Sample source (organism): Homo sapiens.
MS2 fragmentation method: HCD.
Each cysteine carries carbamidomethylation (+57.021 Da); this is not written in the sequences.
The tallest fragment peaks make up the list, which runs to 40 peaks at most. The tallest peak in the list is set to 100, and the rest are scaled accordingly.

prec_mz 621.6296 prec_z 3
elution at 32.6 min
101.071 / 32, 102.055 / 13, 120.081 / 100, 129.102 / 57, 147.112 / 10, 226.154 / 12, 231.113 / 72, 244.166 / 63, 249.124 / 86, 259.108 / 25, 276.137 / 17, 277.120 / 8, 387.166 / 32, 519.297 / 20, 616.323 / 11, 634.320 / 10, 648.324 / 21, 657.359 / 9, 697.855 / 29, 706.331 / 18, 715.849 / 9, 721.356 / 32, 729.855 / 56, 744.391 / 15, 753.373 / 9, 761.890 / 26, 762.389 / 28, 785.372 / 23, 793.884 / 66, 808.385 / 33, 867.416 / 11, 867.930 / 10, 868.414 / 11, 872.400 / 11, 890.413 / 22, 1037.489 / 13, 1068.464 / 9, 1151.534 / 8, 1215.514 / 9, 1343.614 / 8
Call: EFQYRPSFSSDM(+15.99)KPK [0.99]
Mods: oxidation on M12
Intensity explained: 85%
Cleavages seen: 10 of 14
Protein: Liver carboxylesterase 1 (CES1, P23141)
Protein's organism: Homo sapiens
Neutral mass: 1861.867 Da
Residues whose order the peaks leave open: R5-F8, M12-K13
Peak identities:
101.071 / 32 imm Q, 102.055 / 13 a1, 120.081 / 100 imm F, 129.102 / 57 y1-H2O, 147.112 / 10 y1, 226.154 / 12 y2-H2O, 231.113 / 72 none, 244.166 / 63 y2, 249.124 / 86 a2, 259.108 / 25 b2-H2O, 276.137 / 17 int(M(+15.99)K), 277.120 / 8 b2, 387.166 / 32 b3-H2O, 519.297 / 20 y4, 616.323 / 11 y11-CH4SO^2+, 634.320 / 10 y5, 648.324 / 21 y11^2+, 657.359 / 9 y6-CH4SO, 697.855 / 29 y12-CH4SO^2+, 706.331 / 18 b5-H2O, 715.849 / 9 none, 721.356 / 32 y6, 729.855 / 56 y12^2+, 744.391 / 15 y7-CH4SO, 753.373 / 9 none, 761.890 / 26 y13-CH4SO^2+, 762.389 / 28 y13-CH4SO^2+ isotope, 785.372 / 23 y13-NH3^2+, 793.884 / 66 y13^2+, 808.385 / 33 y7, 867.416 / 11 y14^2+, 867.930 / 10 none, 868.414 / 11 none, 872.400 / 11 none, 890.413 / 22 b7-H2O, 1037.489 / 13 b8-H2O, 1068.464 / 9 none, 1151.534 / 8 none, 1215.514 / 9 none, 1343.614 / 8 none